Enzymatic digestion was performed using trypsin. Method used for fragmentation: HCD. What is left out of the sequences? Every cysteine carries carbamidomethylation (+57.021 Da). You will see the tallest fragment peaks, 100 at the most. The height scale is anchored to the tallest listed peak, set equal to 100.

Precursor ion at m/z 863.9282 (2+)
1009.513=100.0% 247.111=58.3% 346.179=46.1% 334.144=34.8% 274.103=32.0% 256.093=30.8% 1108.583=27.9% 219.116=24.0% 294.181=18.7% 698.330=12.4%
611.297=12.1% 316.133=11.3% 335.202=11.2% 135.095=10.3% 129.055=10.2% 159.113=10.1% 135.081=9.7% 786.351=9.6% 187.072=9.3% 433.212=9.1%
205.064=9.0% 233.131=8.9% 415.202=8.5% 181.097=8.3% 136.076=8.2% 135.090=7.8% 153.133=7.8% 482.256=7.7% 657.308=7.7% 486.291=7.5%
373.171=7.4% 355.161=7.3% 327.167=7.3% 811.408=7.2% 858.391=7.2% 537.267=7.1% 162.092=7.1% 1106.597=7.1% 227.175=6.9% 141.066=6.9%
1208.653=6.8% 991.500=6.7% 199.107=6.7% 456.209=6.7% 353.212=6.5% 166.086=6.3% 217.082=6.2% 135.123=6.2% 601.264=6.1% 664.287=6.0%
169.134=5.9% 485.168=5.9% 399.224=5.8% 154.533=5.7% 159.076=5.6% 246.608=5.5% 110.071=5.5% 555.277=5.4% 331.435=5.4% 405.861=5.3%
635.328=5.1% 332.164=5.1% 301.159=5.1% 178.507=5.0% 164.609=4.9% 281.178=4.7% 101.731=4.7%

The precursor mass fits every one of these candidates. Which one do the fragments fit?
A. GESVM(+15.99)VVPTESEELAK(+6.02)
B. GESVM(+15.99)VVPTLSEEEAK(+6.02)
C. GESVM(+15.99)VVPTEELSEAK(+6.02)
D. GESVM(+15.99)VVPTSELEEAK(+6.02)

GESVM(+15.99)VVPTLSEEEAK(+6.02), labeled B. Ion types: b and y; matched: 7 for A, 11 for B, 8 for C and 9 for D.

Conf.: near certain
Ions assigned:
y1-18 135.12
y1 153.13
a2 159.08
b2 187.07
b3-18 256.09
b3 274.10
int. SVM(+15.99)-18 316.13
int. SVM(+15.99) 334.14
y3-18 335.20
int. VM(+15.99)V 346.18
y3 353.21
b4-18 355.16
b4 373.17
int. PTLS 399.22
int. SVM(+15.99)V 433.21
b5-64 456.21
y4 482.26
b6-64 555.28
b6-18 601.26
y5 611.30
int. PTLSEE 657.31
y6 698.33
y7 811.41
y9-18 991.50
y9 1009.51
y10 1108.58